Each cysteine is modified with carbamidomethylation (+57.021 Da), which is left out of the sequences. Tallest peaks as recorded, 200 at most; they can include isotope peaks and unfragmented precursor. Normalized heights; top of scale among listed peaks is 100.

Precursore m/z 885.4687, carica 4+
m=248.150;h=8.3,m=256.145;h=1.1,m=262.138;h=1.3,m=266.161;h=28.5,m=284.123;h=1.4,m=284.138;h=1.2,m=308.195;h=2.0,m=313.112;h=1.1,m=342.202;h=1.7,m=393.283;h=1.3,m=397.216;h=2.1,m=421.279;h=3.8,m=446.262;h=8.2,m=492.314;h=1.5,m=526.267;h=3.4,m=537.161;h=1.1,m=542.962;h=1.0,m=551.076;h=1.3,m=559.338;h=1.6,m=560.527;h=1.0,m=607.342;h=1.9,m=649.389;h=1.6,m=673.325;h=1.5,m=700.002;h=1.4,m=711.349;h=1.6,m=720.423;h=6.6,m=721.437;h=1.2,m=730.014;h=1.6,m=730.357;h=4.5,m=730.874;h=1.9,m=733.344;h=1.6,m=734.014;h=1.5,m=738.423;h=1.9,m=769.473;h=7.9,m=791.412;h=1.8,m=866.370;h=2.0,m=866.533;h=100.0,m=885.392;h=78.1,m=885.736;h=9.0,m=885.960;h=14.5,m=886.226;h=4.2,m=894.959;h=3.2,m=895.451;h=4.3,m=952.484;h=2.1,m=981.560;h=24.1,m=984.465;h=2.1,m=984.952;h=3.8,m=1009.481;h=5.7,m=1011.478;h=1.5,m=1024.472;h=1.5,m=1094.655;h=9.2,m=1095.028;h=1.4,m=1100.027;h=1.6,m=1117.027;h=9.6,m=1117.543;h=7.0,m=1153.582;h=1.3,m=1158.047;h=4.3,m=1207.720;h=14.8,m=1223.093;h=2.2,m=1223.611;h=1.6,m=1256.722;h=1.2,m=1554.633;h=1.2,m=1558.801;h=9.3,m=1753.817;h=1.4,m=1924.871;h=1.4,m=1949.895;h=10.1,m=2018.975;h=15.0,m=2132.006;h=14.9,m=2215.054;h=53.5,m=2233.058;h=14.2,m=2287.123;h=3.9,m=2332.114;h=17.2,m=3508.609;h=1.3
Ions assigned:
248.150 → b2-H2O
256.145 → int PW-CO
262.138 → y2
266.161 → b2
284.138 → int PW
308.195 → int PPL
342.202 → int LLD
421.279 → int PPLI
446.262 → y4
492.314 → int PPLIA
559.338 → y5
673.325 → b17 3+
711.349 → b18 3+
769.473 → y7
791.412 → b6
866.533 → y8
894.959 → b15 2+
981.560 → y9
1009.481 → b17 2+
1094.655 → y10
1117.027 → b19 2+
1158.047 → b20-NH3 2+
1207.720 → y11
1223.093 → b21 2+
1558.801 → b13
2132.006 → b18
2215.054 → b19-H2O
2233.058 → b19
2332.114 → b20
Plausible peptides:
1) HKPWLEPTYHGIVTENDNTVLLDPPLIALDK [0.99]
Formula: C163H252N40O48 | Monoisotopic mass: 3537.8508 Da | Organism: Homo sapiens | Order not shown by the fragments: H1-K2, P3-E6, P7-V13, T14-E15, N16-D17, P25-L26, A28-L29, D30-K31

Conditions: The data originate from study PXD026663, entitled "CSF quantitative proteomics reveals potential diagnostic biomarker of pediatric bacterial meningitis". The sample was sourced from Homo sapiens. Conditions of this sample: material: cerebrospinal fluid. Proteolytic enzyme: trypsin. What were the spectra measured on? Q Exactive. Processing: isotope clusters collapsed and converted to charge 1; other peaks left as measured.